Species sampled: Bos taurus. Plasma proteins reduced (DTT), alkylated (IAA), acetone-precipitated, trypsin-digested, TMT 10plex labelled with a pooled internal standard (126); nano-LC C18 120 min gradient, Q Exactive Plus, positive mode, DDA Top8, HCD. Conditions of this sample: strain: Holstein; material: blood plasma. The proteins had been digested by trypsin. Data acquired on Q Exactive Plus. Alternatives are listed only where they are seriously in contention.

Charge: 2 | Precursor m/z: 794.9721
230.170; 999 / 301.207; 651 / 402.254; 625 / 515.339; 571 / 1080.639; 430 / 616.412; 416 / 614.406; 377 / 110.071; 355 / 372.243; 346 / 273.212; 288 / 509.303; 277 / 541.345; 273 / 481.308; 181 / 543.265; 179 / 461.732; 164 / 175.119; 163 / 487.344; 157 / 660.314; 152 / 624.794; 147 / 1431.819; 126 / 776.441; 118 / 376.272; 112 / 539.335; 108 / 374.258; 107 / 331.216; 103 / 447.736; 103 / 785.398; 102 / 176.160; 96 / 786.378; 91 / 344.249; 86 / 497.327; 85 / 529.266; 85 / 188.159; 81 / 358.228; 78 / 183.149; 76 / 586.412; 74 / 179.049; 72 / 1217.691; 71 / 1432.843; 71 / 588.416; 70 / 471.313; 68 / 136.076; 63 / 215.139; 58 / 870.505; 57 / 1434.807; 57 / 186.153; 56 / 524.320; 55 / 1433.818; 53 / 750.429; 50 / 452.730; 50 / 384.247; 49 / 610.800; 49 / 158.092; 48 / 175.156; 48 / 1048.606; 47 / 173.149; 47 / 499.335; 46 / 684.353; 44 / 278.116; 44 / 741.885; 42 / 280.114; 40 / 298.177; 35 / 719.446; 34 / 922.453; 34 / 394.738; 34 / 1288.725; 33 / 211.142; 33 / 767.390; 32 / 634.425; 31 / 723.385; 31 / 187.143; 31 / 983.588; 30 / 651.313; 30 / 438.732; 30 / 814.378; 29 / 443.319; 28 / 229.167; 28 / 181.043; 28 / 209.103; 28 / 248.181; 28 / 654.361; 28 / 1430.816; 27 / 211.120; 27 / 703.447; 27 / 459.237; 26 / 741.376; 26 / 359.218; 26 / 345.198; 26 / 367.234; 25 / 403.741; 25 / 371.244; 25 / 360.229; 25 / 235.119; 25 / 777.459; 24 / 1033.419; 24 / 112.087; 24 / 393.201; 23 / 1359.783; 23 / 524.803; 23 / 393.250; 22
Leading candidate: (tmt)-AAHPLSIEPIGVR
Probability correct: 99%
Calculated mass: 1587.9300 Da
Source protein: ferroxidase (CP, A0A3Q1NJB1)
Location: 468-480
Observed mass: 1587.930 Da
Residues whose order the peaks leave open: I7-E8, P9-V12
Ion assignments: immonium H 110.071, immonium R-NH3 112.087, y1-NH3 158.092, y1 175.119, whole tag 230.170, a1 273.212, int. PLS 298.177, b1 301.207, a2 344.249, int. PIGV 367.234, b2 372.243, b6-H2O++ 394.738, b6++ 403.741, a3 481.308, b3 509.303, y5-NH3 524.320, b8++ 524.803, y5 541.345, b5 719.446, y8 870.505, y9 983.588, b8 1048.606, y10 1080.639, y11 1217.691, y12 1288.725